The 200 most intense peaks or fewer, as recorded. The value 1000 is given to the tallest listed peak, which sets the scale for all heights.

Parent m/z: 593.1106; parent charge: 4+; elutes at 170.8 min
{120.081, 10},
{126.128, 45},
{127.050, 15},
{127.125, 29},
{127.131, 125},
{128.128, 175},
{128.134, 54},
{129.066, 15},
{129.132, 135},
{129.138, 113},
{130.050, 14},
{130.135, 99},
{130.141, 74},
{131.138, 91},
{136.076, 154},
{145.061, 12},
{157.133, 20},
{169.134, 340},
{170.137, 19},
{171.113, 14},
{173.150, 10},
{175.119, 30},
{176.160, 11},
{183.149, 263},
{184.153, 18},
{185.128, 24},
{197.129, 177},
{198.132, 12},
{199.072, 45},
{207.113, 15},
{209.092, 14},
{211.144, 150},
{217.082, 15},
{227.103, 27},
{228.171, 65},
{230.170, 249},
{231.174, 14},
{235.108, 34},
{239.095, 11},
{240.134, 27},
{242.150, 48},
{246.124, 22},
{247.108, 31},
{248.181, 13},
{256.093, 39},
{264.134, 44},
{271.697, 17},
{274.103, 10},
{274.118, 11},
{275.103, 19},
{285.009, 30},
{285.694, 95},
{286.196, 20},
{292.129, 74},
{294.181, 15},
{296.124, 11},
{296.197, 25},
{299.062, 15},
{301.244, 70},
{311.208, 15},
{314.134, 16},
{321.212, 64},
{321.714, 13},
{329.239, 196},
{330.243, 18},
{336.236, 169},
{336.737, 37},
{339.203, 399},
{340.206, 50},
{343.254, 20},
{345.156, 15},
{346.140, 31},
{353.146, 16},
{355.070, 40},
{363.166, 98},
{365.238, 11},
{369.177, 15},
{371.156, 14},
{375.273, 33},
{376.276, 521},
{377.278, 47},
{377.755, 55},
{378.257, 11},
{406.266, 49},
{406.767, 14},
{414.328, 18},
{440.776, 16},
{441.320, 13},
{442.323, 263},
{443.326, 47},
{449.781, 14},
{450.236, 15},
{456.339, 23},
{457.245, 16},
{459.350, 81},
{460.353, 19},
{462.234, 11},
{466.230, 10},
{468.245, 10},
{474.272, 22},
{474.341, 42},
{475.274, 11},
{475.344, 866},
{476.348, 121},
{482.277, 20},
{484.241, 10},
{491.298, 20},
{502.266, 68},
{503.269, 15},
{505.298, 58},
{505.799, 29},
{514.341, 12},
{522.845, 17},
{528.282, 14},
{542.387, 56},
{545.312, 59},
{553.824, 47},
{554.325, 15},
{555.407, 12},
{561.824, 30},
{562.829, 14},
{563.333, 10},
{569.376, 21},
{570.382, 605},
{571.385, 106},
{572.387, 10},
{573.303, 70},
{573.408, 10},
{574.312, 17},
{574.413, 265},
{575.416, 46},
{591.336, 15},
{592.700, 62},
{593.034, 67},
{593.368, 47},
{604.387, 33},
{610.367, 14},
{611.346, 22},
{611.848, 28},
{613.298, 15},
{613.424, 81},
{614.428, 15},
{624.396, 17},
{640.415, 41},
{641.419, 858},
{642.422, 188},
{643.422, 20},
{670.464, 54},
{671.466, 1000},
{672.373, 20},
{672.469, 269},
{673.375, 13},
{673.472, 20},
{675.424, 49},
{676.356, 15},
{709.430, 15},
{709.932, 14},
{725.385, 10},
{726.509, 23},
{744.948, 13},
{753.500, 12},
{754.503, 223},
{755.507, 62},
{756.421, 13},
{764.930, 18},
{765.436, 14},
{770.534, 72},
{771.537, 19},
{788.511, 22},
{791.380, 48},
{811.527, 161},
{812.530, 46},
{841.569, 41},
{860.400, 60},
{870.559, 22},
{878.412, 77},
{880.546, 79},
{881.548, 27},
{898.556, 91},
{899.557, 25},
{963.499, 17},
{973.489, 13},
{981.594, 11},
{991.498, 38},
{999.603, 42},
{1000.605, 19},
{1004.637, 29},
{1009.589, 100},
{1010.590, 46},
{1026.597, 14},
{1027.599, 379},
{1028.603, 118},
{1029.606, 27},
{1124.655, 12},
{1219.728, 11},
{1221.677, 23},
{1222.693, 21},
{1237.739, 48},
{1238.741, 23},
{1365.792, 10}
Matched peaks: reporter = 126.128; int(GS-H2O) = 127.050; reporter = 127.125; reporter = 127.131; reporter = 128.128; reporter = 128.134; reporter = 129.132; reporter = 129.138; reporter = 130.135; reporter = 130.141; reporter = 131.138; immonium Y = 136.076; int(GS) = 145.061; int(AL-CO) = 157.133; int(VP-CO) = 169.134; int(VP-CO) isotope = 170.137; int(LG) = 171.113; int(PI-CO) = 183.149; int(PI-CO) isotope = 184.153; int(AL) = 185.128; int(VP) = 197.129; int(VP) isotope = 198.132; int(SE-H2O) = 199.072; int(YA-CO) = 207.113; int(EP-H2O) = 209.092; int(PI) = 211.144; int(SE) = 217.082; int(EP) = 227.103; cleaved tag = 230.170; cleaved tag isotope = 231.174; int(YA) = 235.108; int(LQ) = 242.150; int(GSE-H2O) = 256.093; int(QY-CO) = 264.134; int(GSE) = 274.103; int(QY) = 292.129; int(SEP-H2O) = 296.124; int(VPV) = 296.197; a1 = 301.244; int(SEP) = 314.134; b1 = 329.239; b1 isotope = 330.243; y4^2+ = 336.236; y4^2+ isotope = 336.737; int(PIQ) = 339.203; int(PIQ) isotope = 340.206; int(QYA) = 363.166; int(GSEP) = 371.156; y1 = 376.276; y1 isotope = 377.278; a2 = 414.328; b2 = 442.323; b2 isotope = 443.326; int(QYAV) = 462.234; int(EPIQ) = 468.245; y2 = 475.344; y2 isotope = 476.348; int(PIQY) = 502.266; int(PIQY) isotope = 503.269; a3 = 542.387; b3 = 570.382; b3 isotope = 571.385; b3 2nd isotope = 572.387; int(PIQYA) = 573.303; int(PIQYA) isotope = 574.312; y3 = 574.413; y3 isotope = 575.416; a4 = 613.424; a4 isotope = 614.428; b4-NH3 = 624.396; b4 = 641.419; b4 isotope = 642.422; b4 2nd isotope = 643.422; y4 = 671.466; int(PIQYAV) = 672.373; y4 isotope = 672.469; int(PIQYAV) isotope = 673.375; y4 2nd isotope = 673.472; a5 = 726.509; y5-NH3 = 753.500; b5 = 754.503; b5 isotope = 755.507; y5 = 770.534; y5 isotope = 771.537; b6 = 811.527; b6 isotope = 812.530; y6 = 841.569; a7 = 870.559; b7-H2O = 880.546; b7-H2O isotope = 881.548; b7 = 898.556; b7 isotope = 899.557; a8 = 999.603; a8 isotope = 1000.605; y7 = 1004.637; b8-H2O = 1009.589; b8-H2O isotope = 1010.590; b8 = 1027.599; b8 isotope = 1028.603; b8 2nd isotope = 1029.606; b9 = 1124.655; b10-H2O = 1219.728; b10 = 1237.739; b10 isotope = 1238.741; b11 = 1365.792
Likeliest peptide: (+229.16)-VLQALGSEPIQYAVPVVK(+229.16)
P(correct): 99%
Chemical formula: C105[13C]8H187N23[15N]2O29 | Mass error: -0.1 ppm | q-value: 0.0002 | Protein match: Unconventional myosin-Ic (MYO1C, O00159) | Position in protein: 910-927 | Organism: Homo sapiens | Precursor neutral mass: 2368.413 Da | Order not fixed by the main ion series: none

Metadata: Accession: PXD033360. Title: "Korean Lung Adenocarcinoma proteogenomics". Biological source: Homo sapiens. Sample details: material: lung tissue; clinical group: never-smoker lung adenocarcinoma without EGFR or ALK alteration; extract: tryptic peptides, high-pH reversed-phase fraction, global proteome; fraction: 21. For digestion, trypsin was used. Recorded with HCD fragmentation (instrument: Q Exactive).